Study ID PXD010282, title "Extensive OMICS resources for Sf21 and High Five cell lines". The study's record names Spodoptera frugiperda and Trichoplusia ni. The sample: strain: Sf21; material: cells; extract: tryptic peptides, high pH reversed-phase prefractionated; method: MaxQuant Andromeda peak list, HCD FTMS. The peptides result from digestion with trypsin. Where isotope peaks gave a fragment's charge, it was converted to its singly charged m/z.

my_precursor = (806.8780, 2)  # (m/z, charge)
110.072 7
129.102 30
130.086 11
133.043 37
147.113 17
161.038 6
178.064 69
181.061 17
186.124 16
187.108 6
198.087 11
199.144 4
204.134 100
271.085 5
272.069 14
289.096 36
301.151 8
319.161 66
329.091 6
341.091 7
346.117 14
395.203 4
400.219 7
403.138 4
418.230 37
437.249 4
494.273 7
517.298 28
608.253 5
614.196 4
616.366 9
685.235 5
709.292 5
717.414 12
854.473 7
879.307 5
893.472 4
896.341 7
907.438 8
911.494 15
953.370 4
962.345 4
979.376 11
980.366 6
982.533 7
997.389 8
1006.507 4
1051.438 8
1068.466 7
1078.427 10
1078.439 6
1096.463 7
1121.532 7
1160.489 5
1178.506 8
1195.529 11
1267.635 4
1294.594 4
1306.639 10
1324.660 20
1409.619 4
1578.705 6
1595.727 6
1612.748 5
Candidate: C(+57.02)QGGNNAGHTVVVDGK [99%]
Mods: carbamidomethylation on C1
Calculated mass: 1611.7424 Da
Intensity explained: 76%
Backbone bonds with an ion: 13 of 15
Order taken from the database: C1-Q2
Fragment matches: 110.072 [imm H], 129.102 [y1-H2O], 130.086 [y1-NH3], 133.043 [a1], 147.113 [y1], 186.124 [y2-H2O], 187.108 [y2-NH3], 199.144 [VV internal], 204.134 [y2], 271.085 [b2-H2O], 272.069 [b2-NH3], 289.096 [b2], 301.151 [y3-H2O], 319.161 [y3], 329.091 [b3-NH3], 346.117 [b3], 395.203 [GHTV internal], 400.219 [y4-H2O], 403.138 [b4], 418.230 [y4], 437.249 [HTVV internal], 517.298 [y5], 614.196 [b6-NH3], 616.366 [y6], 685.235 [b7-NH3], 717.414 [y7], 854.473 [y8], 896.341 [b9], 911.494 [y9], 979.376 [b10-H2O], 980.366 [b10-NH3], 982.533 [y10], 997.389 [b10], 1068.466 [a11], 1078.439 [b11-H2O], 1096.463 [b11], 1178.506 [b12-NH3], 1195.529 [b12], 1267.635 [y13], 1294.594 [b13], 1306.639 [y14-H2O], 1324.660 [y14], 1409.619 [b14], 1612.748 [precursor]